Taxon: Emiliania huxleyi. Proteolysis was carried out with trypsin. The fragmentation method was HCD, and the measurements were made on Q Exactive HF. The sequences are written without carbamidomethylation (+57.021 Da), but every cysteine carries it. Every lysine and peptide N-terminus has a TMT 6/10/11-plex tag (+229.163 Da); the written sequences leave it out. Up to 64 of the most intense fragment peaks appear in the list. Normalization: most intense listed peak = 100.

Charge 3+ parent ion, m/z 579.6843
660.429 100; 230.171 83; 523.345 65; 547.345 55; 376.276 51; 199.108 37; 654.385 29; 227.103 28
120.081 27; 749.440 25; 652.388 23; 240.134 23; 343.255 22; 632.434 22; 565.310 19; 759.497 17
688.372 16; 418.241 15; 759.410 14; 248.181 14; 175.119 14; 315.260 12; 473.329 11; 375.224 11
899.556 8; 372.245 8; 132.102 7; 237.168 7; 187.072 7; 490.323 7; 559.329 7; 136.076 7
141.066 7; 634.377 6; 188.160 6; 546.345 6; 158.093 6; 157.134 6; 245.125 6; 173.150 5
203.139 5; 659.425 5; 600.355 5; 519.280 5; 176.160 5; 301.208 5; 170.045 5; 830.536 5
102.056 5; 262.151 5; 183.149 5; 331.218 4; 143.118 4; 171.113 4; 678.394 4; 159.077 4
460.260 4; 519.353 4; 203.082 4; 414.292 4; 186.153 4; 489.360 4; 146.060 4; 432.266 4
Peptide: LFGIVASAPEFK
Chance of being right: 0.99
Not ruled out: none close
Mods: only the fixed ones; Formula: C78[13C]8H135N15[15N]2O20; Theoretical neutral mass: 1736.0278 Da; Precursor error: +1.9 ppm; Cleavages seen: 10 of 11; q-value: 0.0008; Observed mass: 1736.031 Da
Marked peaks: y1 at 376.276 | y2 at 523.345 | y3 at 652.388 | y4 at 749.440 | y4^2+ at 375.224 | b1 at 343.255 | b2 at 490.323 | b3 at 547.345 | b4 at 660.429 | b5 at 759.497 | b6 at 830.536 | y3-H2O at 634.377 | b7-H2O at 899.556 | a1 at 315.260 | a3 at 519.353 | a4 at 632.434 | internal AS-H2O at 141.066 | internal GI-CO at 143.118 | internal AS at 159.077 | internal GI at 171.113 | internal PE-CO at 199.108 | internal PE at 227.103 | Imm-E at 102.056 | Imm-F at 120.081 | tag ion at 230.171